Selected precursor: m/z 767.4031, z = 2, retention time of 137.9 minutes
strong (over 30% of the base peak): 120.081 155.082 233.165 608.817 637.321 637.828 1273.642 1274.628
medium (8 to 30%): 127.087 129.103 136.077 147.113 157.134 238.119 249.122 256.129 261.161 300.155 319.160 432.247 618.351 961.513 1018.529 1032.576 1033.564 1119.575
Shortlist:
* FIGPTGPVM(+15.99)SVLGDK 99%
Modifications: oxidation on M9 | Molecular formula: C69H112N16O21S | Explained intensity: 82% | Bond coverage: 9 of 14 | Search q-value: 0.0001 | Residues whose order the peaks leave open: F1-I2, P7-M9, S10-V11, G13-D14
Fragment annotation: 120.081 -> Imm-F | 127.087 -> int(GP-CO) | 129.103 -> y1-H2O | 147.113 -> y1 | 155.082 -> int(GP) | 233.165 -> a2 | 238.119 -> int(GPT-H2O) | 256.129 -> int(GPT) | 261.161 -> b2 | 319.160 -> y3 | 432.247 -> y4 | 608.817 -> y12^2 | 618.351 -> y6 | 637.321 -> y13^2 | 637.828 -> y13^2 13C | 961.513 -> y9 | 1018.529 -> y10 | 1119.575 -> y11 | 1273.642 -> y13

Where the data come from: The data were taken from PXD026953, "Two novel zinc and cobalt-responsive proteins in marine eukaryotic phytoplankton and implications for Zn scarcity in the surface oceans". Experimental condition: organism: Thalassiosira pseudonana; strain: CCMP1335; material: whole cells; treatment: zinc added (no cobalt); time: log phase; medium: EDTA-buffered trace metal seawater medium. Proteins were digested with trypsin. Spectra from Q Exactive.